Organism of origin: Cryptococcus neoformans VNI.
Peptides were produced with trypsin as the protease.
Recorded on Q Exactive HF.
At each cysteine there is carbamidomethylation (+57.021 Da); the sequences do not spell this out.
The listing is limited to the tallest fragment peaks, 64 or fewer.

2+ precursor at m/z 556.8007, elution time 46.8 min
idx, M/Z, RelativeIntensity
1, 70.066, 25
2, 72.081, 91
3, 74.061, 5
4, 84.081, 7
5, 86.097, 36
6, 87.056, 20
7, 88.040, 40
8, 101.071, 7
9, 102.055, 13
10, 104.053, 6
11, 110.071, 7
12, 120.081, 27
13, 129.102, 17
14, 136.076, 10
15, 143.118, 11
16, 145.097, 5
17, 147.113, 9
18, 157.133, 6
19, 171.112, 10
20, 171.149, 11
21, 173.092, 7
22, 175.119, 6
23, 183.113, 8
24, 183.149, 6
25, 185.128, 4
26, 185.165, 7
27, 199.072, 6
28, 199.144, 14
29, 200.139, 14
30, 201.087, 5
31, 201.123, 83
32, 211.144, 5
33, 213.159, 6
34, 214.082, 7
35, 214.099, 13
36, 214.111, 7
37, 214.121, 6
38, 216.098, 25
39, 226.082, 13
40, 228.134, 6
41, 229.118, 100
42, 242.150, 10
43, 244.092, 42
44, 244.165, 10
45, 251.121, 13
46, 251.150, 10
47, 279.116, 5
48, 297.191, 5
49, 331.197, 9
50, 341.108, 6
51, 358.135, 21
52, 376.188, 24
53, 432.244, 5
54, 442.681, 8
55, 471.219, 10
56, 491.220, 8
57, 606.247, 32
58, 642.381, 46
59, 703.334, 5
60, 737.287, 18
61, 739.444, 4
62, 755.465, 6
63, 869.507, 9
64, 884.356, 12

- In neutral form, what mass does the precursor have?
  The neutral mass is 1111.587 Da, from (m/z − 1.00728) × 2.

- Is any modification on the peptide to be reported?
  Nope.

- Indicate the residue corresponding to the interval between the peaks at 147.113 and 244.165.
  A gap of 97.052 fits proline (P), residue mass 97.053.

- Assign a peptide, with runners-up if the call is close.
  NENLPLTSPK
Reliability: confident
Also possible: none found

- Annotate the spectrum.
  * 70.066 = P immonium
* 74.061 = T immonium
* 84.081 = K-NH3 immonium
* 86.097 = L/I immonium
* 87.056 = a1
* 102.055 = E immonium
* 129.102 = y1-H2O
* 147.113 = y1
* 216.098 = a2
* 226.082 = b2-H2O
* 244.092 = b2
* 244.165 = y2
* 331.197 = y3
* 341.108 = b3-NH3
* 358.135 = b3
* 432.244 = y4
* 471.219 = b4
* 642.381 = y6
* 755.465 = y7
* 869.507 = y8
Probably co-isolated: VEFMDDSNR (2+), giving y1 175.119, b2 229.118, b3 376.188, y4 491.220, y5 606.247, y6 737.287, y7 884.356